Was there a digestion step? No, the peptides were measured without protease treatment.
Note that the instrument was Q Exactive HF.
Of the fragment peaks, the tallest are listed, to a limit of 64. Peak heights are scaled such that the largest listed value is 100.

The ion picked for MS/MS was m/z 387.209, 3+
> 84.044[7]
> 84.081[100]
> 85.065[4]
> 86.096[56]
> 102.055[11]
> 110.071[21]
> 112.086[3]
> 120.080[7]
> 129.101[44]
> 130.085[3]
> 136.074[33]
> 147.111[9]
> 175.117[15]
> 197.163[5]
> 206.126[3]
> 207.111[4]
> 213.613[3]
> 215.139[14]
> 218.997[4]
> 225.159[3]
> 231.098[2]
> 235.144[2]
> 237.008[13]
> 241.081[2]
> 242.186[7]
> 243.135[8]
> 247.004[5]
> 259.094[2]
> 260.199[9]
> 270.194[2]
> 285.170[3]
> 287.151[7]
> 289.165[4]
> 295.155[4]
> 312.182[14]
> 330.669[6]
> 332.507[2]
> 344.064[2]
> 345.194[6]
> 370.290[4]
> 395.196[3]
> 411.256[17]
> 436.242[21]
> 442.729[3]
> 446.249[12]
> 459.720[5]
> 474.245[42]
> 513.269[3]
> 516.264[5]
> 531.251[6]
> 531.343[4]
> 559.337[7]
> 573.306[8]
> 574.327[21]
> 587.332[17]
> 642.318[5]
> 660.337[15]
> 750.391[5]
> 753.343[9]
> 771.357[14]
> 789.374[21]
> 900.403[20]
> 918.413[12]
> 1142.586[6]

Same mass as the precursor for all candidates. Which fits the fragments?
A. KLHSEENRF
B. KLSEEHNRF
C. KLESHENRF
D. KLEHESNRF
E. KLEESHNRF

Option E.

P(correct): 99%
Assignments:
| m/z | ion |
|---|---|
| 436.242 | y3 +NRF |
| 573.306 | y4 +H |
| 287.151 | y4^2 |
| 660.337 | y5 +S |
| 330.669 | y5^2 |
| 789.374 | y6 +E |
| 395.196 | y6^2 |
| 918.413 | y7 +E |
| 459.720 | y7^2 |
| 516.264 | y8^2 +L |
| 242.186 | b2 +KL |
| 587.332 | b5 +EES |
| 642.318 | y5-18 |
| 771.357 | y6-18 |
| 900.403 | y7-18 |
| 225.159 | b2-17 |
| 84.044 | imm E-18 |
| 84.081 | imm K-17 |
| 86.096 | imm L/I |
| 102.055 | imm E |
| 110.071 | imm H |
| 120.080 | imm F |